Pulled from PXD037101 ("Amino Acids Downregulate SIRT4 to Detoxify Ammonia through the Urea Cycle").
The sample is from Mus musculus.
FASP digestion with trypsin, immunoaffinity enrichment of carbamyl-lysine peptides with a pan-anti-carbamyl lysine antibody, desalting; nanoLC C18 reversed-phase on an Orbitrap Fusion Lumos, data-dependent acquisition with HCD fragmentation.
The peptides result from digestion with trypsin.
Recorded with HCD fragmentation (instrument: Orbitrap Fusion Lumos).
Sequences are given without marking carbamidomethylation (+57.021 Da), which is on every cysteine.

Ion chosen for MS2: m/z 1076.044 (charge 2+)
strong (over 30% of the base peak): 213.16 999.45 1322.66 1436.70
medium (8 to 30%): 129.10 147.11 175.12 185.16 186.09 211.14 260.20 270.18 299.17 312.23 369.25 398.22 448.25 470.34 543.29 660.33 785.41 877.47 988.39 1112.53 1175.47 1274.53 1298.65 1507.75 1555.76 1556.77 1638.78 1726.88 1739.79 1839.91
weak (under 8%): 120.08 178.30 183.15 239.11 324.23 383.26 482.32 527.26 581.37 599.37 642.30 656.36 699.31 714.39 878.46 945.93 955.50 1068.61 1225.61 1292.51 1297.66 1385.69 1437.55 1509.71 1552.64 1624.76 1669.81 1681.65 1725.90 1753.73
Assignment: GQILTMANPIIGN[Ammonia-loss]GGAPDTTAR
Confidence in the match: 70%
Measured neutral mass: 2150.073 Da
Ion assignments: y14 = 1322.66; y11 = 999.45; y15 = 1436.70; y16 = 1507.75; y4 = 448.25; y12 = 1112.53; b2 = 186.09; y17 = 1638.78; b3 = 299.17; y6 = 660.33; y1 = 175.12; int. PII = 324.23; y13 = 1225.61